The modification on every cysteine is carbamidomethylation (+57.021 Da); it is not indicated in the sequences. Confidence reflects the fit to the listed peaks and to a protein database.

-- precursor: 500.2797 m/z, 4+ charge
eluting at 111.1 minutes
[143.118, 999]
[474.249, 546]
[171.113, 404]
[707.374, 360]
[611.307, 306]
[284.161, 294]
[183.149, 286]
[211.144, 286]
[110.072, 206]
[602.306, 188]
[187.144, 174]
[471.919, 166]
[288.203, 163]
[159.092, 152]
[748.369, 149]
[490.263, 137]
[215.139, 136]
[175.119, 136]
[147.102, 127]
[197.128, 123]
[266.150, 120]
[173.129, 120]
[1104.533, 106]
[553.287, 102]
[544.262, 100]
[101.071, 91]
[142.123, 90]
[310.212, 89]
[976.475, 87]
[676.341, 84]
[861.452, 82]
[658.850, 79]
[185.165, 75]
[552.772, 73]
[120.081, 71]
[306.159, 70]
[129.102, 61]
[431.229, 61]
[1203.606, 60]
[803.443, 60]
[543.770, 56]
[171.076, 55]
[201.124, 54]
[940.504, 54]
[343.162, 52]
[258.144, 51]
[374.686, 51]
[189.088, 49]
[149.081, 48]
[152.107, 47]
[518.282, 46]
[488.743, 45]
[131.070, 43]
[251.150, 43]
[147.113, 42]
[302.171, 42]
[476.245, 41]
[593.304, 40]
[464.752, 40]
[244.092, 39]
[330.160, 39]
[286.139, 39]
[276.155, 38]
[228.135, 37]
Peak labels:
* 175.12 = y1 +R
* 306.16 = y2 +M
* 474.25 = y4 +PA
* 611.31 = y5 +H
* 748.37 = y6 +H
* 374.69 = y6++
* 861.45 = y7 +L
* 431.23 = y7++
* 976.48 = y8 +D
* 488.74 = y8++
* 1104.53 = y9 +Q
* 552.77 = y9++
* 1203.61 = y10 +V
* 602.31 = y10++
* 658.85 = y11++ +L
* 707.37 = y12++ +P
* 471.92 = y12+++
* 171.11 = b2 +AV
* 543.77 = y9-H2O++
* 544.26 = y9-NH3++
* 593.30 = y10-H2O++
* 143.12 = a2
* 171.08 = int. TS-H2O
* 173.13 = int. SL-CO
* 183.15 = int. LP-CO
* 187.14 = int. LT-CO
* 189.09 = int. TS
* 197.13 = int. LT-H2O
* 201.12 = int. SL
* 211.14 = int. LP
* 215.14 = int. LT
* 228.14 = int. VQ
* 244.09 = int. QD
* 251.15 = int. LH
* 284.16 = int. LTS-H2O
* 302.17 = int. LTS
* 310.21 = int. PLV
* 343.16 = int. VQD
* 101.07 = imm. Q
* 110.07 = imm. H
Top candidate: AVLTSLPLVQDLHHPAMR
Chance of being right: 99%
Could also be: none close
Mods: none
Elemental formula: C89H148N26O24S
Precursor error: +0.8 ppm
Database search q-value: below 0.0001
Order not shown by the fragments: A1-V2, L3-L6, P15-A16

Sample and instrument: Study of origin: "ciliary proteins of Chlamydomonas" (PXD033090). The sample derives from Chlamydomonas reinhardtii. Enzyme: trypsin. Instrument: Q Exactive HF, HCD.